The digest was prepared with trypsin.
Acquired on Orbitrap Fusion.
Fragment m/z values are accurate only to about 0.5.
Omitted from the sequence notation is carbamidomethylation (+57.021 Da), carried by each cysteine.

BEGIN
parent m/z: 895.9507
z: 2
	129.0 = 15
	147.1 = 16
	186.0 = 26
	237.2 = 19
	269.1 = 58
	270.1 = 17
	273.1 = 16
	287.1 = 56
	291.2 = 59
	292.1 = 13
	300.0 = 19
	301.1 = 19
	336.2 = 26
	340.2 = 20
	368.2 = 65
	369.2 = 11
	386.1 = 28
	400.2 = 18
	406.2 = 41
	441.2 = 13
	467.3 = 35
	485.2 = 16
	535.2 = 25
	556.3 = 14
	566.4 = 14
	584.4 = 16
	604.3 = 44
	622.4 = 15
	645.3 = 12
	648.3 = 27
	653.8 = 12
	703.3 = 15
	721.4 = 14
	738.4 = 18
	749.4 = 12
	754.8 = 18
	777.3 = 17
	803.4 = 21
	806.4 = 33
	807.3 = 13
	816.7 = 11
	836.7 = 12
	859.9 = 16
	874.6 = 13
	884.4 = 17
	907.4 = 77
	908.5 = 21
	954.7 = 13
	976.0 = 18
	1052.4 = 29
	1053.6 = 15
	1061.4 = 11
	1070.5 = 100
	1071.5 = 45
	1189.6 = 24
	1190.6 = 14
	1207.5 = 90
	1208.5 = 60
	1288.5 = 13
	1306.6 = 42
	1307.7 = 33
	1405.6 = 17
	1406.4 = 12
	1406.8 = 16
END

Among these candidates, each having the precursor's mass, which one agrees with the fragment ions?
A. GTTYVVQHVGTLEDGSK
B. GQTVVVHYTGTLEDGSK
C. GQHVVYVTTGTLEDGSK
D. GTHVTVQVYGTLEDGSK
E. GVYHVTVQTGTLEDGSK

Selected: B, GQTVVVHYTGTLEDGSK.

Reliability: confident
Annotated peaks:
| m/z | ion |
|---|---|
| 1070.5 | y10 |
| 1207.5 | y11 |
| 907.4 | y9 |
| 368.2 | b4-H2O |
| 1208.5 | y11 isotope |
| 291.2 | y3 |
| 269.1 | b3-H2O |
| 287.1 | b3 |
| 1071.5 | y10 isotope |
| 604.3 | y11++ |
| 1306.6 | y12 |
| 406.2 | y4 |
| 467.3 | b5-H2O |
| 806.4 | y8 |
| 1307.7 | y12 isotope |
| 1052.4 | y10-H2O |
| 386.1 | b4 |
| 648.3 | y6 |
| 186.0 | b2 |
| 535.2 | y5 |
| 1189.6 | y11-H2O |
| 803.4 | y15++ |
| 908.5 | y9 isotope |
| 884.4 | b8 |
| 1405.6 | y13 |
| 147.1 | y1 |
| 584.4 | b6 |
| 273.1 | y3-H2O |
| 485.2 | b5 |
| 129.0 | y1-H2O |
| 1053.6 | y10-H2O isotope |
| 703.3 | b7-H2O or y13++ |
| 1190.6 | y11-H2O isotope |
| 721.4 | b7 |
| 556.3 | a6 |
| 566.4 | b6-H2O |
| 807.3 | y8 isotope |
| 749.4 | y7 |
| 653.8 | y12++ |